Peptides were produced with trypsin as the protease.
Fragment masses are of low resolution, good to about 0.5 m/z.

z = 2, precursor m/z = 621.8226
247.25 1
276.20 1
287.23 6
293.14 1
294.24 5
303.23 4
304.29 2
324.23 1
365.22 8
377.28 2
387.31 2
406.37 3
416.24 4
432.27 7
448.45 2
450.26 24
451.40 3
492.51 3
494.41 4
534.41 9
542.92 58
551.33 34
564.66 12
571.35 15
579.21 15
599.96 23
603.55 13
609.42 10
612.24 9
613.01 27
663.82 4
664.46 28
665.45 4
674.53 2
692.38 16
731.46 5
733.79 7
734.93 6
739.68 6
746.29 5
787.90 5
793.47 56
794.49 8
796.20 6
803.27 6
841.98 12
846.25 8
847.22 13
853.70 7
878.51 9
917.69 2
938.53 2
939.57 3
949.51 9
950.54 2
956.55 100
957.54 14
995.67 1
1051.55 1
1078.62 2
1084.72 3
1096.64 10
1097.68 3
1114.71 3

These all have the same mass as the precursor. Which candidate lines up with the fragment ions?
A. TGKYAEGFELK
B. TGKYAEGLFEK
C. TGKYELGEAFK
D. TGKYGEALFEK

C, TGKYELGEAFK.

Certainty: firm, 99%
Matched peaks:
294.24 y2
365.22 y3
494.41 y4
551.33 y5
664.46 y6
793.47 y7
956.55 y8
1084.72 y9
542.92 y9²⁺
571.35 y10²⁺
287.23 b3
450.26 b4
579.21 b5
692.38 b6
878.51 b8
949.51 b9
1096.64 b10
276.20 y2-H2O
938.53 y8-H2O
939.57 y8-NH3
432.27 b4-H2O
731.46 b7-H2O
613.01 prec-H2O²⁺
451.40 b4 isotope
665.45 y6 isotope
794.49 y7 isotope
950.54 b9 isotope
957.54 y8 isotope
1097.68 b10 isotope